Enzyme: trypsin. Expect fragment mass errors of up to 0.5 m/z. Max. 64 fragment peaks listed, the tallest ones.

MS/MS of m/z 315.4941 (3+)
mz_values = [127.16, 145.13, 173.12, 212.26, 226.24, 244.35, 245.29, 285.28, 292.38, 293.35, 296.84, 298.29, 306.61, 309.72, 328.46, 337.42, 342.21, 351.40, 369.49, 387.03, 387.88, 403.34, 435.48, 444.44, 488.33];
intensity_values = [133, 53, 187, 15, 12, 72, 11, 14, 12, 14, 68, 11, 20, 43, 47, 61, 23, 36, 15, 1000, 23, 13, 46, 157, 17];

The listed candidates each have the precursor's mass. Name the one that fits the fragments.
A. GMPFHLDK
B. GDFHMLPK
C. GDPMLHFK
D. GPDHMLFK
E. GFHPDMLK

Answer: B (GDFHMLPK).

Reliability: 95%
What each peak is:
mz,ion
145.13,a2
173.12,b2
244.35,y2
309.72,parent-H2O+++
342.21,b6-H2O++
351.40,b6++
387.03,y6++
444.44,y7++